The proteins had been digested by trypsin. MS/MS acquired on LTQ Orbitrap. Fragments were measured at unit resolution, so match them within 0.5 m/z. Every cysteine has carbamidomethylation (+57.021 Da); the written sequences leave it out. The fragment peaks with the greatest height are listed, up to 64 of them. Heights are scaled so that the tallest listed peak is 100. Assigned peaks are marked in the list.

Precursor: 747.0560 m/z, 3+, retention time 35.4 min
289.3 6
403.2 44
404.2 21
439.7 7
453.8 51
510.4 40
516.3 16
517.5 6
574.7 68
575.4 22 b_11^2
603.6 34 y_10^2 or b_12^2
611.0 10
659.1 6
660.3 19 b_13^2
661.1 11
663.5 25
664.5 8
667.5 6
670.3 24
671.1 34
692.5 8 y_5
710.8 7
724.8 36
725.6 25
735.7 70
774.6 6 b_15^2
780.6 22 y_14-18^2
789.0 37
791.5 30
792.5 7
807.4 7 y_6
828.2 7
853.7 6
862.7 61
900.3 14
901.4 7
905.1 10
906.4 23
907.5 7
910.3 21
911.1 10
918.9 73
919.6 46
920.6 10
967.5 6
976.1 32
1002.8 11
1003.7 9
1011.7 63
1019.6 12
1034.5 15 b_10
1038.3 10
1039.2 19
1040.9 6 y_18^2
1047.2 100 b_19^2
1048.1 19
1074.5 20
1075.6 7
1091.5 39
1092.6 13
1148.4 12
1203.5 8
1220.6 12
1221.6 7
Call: SARPSYGGQ[Deamidated]Q[Deamidated]DGIIDLLYRK (prob. 0.35); or SARPSYGGQ[Deamidated]QDGIIDLLYRK with an M+1 precursor (prob. 0.10)
A deamidated peptide is hard to tell from a heavier isotope of the unmodified one.
Neutral mass: 2238.146 Da